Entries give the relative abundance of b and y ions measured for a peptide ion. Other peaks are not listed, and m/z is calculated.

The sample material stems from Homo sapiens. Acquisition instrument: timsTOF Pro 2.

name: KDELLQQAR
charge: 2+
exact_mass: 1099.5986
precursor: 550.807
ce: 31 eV
msms:
- [374.215, 999, "y3"]
- [373.172, 898, "b3"]
- [502.273, 390, "y4"]
- [486.256, 372, "b4"]
- [857.484, 372, "y7"]
- [728.441, 356, "y6"]
- [615.357, 186, "y5"]
- [972.511, 186, "y8"]

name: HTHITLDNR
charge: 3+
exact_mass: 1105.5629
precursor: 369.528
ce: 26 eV
msms:
- [517.273, 999, "y4"]
- [376.173, 878, "b3"]
- [618.321, 747, "y5"]
- [404.189, 579, "y3"]
- [352.198, 504, "b6(2+)"]
- [239.114, 439, "b2"]
- [731.405, 364, "y6"]
- [289.162, 261, "y2"]
- [489.257, 224, "b4"]

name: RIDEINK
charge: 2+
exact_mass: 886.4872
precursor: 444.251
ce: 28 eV
msms:
- [514.262, 999, "b4"]
- [385.219, 602, "b3"]
- [627.346, 559, "b5"]
- [741.389, 316, "b6"]
- [261.156, 150, "y2"]
- [270.192, 149, "b2"]
- [731.393, 82, "y6"]
- [618.309, 71, "y5"]
- [374.240, 53, "y3"]
- [503.282, 17, "y4"]

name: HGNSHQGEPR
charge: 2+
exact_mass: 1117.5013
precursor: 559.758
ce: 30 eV
msms:
- [458.236, 999, "y4"]
- [396.163, 981, "b4"]
- [847.344, 803, "b8"]
- [401.214, 767, "y3"]
- [533.221, 767, "b5"]
- [924.428, 749, "y8"]
- [981.450, 749, "y9"]
- [723.353, 589, "y6"]
- [661.280, 535, "b6"]
- [272.172, 428, "y2"]
- [810.385, 410, "y7"]
- [586.294, 357, "y5"]
- [718.302, 178, "b7"]

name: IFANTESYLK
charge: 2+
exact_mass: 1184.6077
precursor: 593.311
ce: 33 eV
msms:
- [925.463, 999, "y8"]
- [854.425, 429, "y7"]
- [510.292, 300, "y4"]
- [740.383, 252, "y6"]
- [1072.531, 210, "y9"]
- [261.160, 179, "b2"]
- [639.335, 165, "y5"]
- [547.287, 136, "b5"]
- [926.425, 131, "b8"]
- [423.260, 128, "y3"]
- [332.197, 95, "b3"]
- [446.240, 76, "b4"]
- [763.362, 56, "b7"]
- [260.197, 40, "y2"]

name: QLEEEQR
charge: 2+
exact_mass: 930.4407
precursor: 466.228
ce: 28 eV
msms:
- [303.178, 999, "y2"]
- [690.305, 821, "y5"]
- [242.150, 766, "b2"]
- [432.220, 766, "y3"]
- [561.263, 602, "y4"]
- [803.389, 520, "y6"]
- [371.193, 493, "b3"]

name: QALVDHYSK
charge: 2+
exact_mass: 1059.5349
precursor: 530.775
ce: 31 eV
msms:
- [649.294, 999, "y5"]
- [397.208, 574, "y3"]
- [534.267, 574, "y4"]
- [861.446, 534, "y7"]
- [234.145, 425, "y2"]
- [200.103, 386, "b2"]
- [932.484, 366, "y8"]
- [412.255, 267, "b4"]
- [827.405, 257, "b7"]
- [313.187, 247, "b3"]
- [748.362, 198, "y6"]

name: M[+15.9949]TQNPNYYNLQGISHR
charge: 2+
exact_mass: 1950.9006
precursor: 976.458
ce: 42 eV
msms:
- [865.351, 999, "b7"]
- [569.315, 938, "y5"]
- [377.149, 673, "b3"]
- [1087.564, 489, "y9"]
- [399.210, 326, "y3"]
- [491.192, 245, "b4"]

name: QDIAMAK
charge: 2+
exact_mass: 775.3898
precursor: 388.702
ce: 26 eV
msms:
- [420.228, 999, "y4"]
- [349.190, 672, "y3"]
- [533.312, 393, "y5"]
- [218.150, 256, "y2"]
- [428.214, 234, "b4"]
- [648.339, 225, "y6"]
- [244.093, 128, "b2"]
- [357.177, 93, "b3"]
- [559.254, 44, "b5"]

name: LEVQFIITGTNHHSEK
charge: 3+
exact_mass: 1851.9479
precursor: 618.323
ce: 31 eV
msms:
- [692.354, 999, "y12(2+)"]
- [1010.465, 614, "y9"]
- [805.918, 599, "y14(2+)"]
- [618.820, 584, "y11(2+)"]
- [455.212, 540, "y8(2+)"]
- [756.384, 444, "y13(2+)"]
- [243.134, 392, "b2"]
- [500.246, 377, "y4"]
- [617.329, 355, "b5"]
- [677.362, 348, "b12(2+)"]
- [342.202, 333, "b3"]
- [505.736, 326, "y9(2+)"]
- [562.278, 318, "y10(2+)"]
- [363.187, 303, "y3"]
- [852.396, 303, "y7"]
- [1123.549, 296, "y10"]
- [853.928, 274, "b15(2+)"]
- [909.417, 207, "y8"]
- [870.439, 185, "y15(2+)"]
- [843.497, 163, "b7"]
- [1236.633, 155, "y11"]
- [637.305, 96, "y5"]
- [730.413, 89, "b6"]
- [751.348, 81, "y6"]
- [470.261, 74, "b4"]
- [1383.702, 74, "y12"]

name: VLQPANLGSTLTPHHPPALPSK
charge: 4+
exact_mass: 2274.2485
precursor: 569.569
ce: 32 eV
msms:
- [709.424, 999, "y7"]
- [826.960, 702, "y16(2+)"]
- [883.981, 564, "y17(2+)"]
- [341.218, 544, "b3"]
- [741.907, 544, "y14(2+)"]
- [846.483, 534, "y8"]
- [444.282, 524, "y4"]
- [355.216, 485, "y7(2+)"]
- [234.145, 465, "y2"]
- [591.325, 445, "y11(2+)"]
- [492.275, 406, "y9(2+)"]
- [698.391, 406, "y13(2+)"]
- [331.198, 396, "y3"]
- [423.745, 396, "y8(2+)"]
- [540.801, 356, "y10(2+)"]
- [509.308, 317, "b5"]
- [647.867, 287, "y12(2+)"]
- [1080.595, 267, "y10"]
- [515.319, 237, "y5"]
- [770.418, 237, "y15(2+)"]
- [612.372, 218, "y6"]
- [623.351, 218, "b6"]
- [1021.563, 208, "b20(2+)"]
- [983.542, 109, "y9"]

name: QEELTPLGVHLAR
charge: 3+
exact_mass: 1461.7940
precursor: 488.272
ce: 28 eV
msms:
- [431.767, 999, "y8(2+)"]
- [652.389, 693, "y6"]
- [496.299, 573, "y4"]
- [258.108, 471, "b2"]
- [482.290, 443, "y9(2+)"]
- [862.526, 437, "y8"]
- [326.698, 403, "y6(2+)"]
- [359.240, 346, "y3"]
- [765.473, 324, "y7"]
- [387.151, 318, "b3"]
- [248.653, 261, "y4(2+)"]
- [500.235, 244, "b4"]
- [601.283, 204, "b5"]
- [538.832, 176, "y10(2+)"]
- [383.240, 153, "y7(2+)"]
- [698.336, 148, "b6"]
- [595.367, 62, "y5"]

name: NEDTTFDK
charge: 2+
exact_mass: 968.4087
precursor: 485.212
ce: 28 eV
msms:
- [611.304, 999, "y5"]
- [409.208, 612, "y3"]
- [561.215, 517, "b5"]
- [726.330, 421, "y6"]
- [262.140, 415, "y2"]
- [460.167, 360, "b4"]
- [708.284, 306, "b6"]
- [855.373, 258, "y7"]
- [510.256, 163, "y4"]
- [244.093, 75, "b2"]